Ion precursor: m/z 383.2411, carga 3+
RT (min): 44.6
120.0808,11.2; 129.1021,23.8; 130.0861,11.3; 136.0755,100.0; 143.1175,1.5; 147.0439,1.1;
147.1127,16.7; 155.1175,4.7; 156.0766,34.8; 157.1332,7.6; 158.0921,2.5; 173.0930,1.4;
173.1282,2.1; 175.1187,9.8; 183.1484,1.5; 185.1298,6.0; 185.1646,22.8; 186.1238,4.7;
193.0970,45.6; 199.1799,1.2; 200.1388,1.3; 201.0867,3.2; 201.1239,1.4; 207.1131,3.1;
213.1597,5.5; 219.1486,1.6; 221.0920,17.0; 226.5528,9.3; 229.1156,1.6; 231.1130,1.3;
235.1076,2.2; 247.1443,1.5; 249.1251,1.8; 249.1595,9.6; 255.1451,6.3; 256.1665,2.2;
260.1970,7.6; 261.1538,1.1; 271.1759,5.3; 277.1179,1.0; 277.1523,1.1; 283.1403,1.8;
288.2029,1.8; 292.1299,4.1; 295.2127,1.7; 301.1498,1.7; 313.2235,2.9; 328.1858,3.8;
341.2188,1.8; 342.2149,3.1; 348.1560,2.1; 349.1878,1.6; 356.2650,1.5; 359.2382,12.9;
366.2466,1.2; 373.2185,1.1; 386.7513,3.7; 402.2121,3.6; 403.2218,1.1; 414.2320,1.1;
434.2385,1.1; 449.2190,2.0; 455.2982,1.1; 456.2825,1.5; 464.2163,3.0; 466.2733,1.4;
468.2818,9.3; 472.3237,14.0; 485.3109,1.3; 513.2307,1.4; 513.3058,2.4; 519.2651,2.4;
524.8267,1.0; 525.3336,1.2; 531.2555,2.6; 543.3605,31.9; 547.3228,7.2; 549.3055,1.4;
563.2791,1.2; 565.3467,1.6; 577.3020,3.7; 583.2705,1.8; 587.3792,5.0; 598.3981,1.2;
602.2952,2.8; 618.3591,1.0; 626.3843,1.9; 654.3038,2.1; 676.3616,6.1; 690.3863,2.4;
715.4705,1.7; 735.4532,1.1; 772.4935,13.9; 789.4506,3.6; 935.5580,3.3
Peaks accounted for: 147.1127 -> y1; 260.1970 -> y2; 587.3792 -> y5; 715.4705 -> y6; 772.4935 -> y7; 386.7513 -> y7²⁺; 935.5580 -> y8; 468.2818 -> y8²⁺; 524.8267 -> y9²⁺; 213.1597 -> b2; 676.3616 -> b6; 789.4506 -> b7; 129.1021 -> y1-H2O; 130.0861 -> y1-NH3; 185.1646 -> a2; 301.1498 -> internal GKD; 328.1858 -> internal DIV; 349.1878 -> internal YGK; 414.2320 -> internal GKDI; 456.2825 -> internal KDIV; 464.2163 -> internal YGKD; 136.0755 -> immonium Y; 525.3336 -> y9²⁺ M+1
Call: VLYGKDIVLK (0.99)
PTMs: none
Monoisotopic mass: 1146.7012 Da
Explained intensity: 42%
From protein: Alcohol dehydrogenase, class IV (Ferpe_1132, H9UCJ0)
Protein positions: 9-18
Protein's organism: Fervidobacterium pennivorans
Observed mass: 1146.701 Da

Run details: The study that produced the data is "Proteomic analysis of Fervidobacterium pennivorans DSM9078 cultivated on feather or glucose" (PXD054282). The sample was taken from Fervidobacterium pennivorans DSM 9078. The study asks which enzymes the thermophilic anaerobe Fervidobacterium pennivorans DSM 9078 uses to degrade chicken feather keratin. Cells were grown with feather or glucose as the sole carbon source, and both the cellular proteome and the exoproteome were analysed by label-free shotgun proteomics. Sample details: strain: DSM 9078; genome: CP003260. The peptides come from proteins digested with trypsin. The experiment used Orbitrap Exploris 480 as its mass spectrometer.